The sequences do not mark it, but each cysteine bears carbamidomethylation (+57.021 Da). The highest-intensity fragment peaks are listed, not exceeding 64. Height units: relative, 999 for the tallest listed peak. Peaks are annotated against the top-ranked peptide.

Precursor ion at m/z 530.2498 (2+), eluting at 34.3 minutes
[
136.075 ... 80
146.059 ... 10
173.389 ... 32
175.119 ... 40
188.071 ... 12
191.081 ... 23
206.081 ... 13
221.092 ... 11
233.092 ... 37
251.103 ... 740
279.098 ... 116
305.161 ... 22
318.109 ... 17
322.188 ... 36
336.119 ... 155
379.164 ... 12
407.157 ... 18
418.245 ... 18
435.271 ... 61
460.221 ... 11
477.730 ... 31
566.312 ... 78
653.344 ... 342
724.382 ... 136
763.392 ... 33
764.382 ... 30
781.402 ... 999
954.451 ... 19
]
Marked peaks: 781.402 = y7 | 251.103 = a2 | 653.344 = y5 | 336.119 = b3 | 724.382 = y6 | 279.098 = b2 | 136.075 = Y immonium | 566.312 = y4 | 435.271 = y3 | 175.119 = y1 | 322.188 = y2 | 763.392 = y7-H2O | 764.382 = y7-NH3 | 305.161 = y2-NH3 | 407.157 = b4 | 418.245 = y3-NH3 | 318.109 = b3-H2O | 379.164 = a4 | 221.092 = YG internal
Likeliest peptide: DYGASMLFR
How sure: very high, 99%
Mods: none; Elemental formula: C47H70N12O14S; Calculated monoisotopic mass: 1058.4855 Da; Mass error: -0.4 ppm; Explained intensity: 94%; Bonds covered: 7 of 8; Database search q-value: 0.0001; Protein: Galactose-1-phosphate uridylyltransferase (FEAC_00740, A0A0D8FYY5); Species: Ferrimicrobium acidiphilum; Neutral mass: 1058.485 Da; Order taken from the database: D1-Y2

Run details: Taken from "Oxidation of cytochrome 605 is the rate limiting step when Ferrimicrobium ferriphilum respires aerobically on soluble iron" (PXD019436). The sample was obtained from Ferrimicrobium acidiphilum DSM 19497. Proteins were subjected to digestion with trypsin. The instrument in this experiment was Orbitrap Fusion; ions were fragmented by HCD.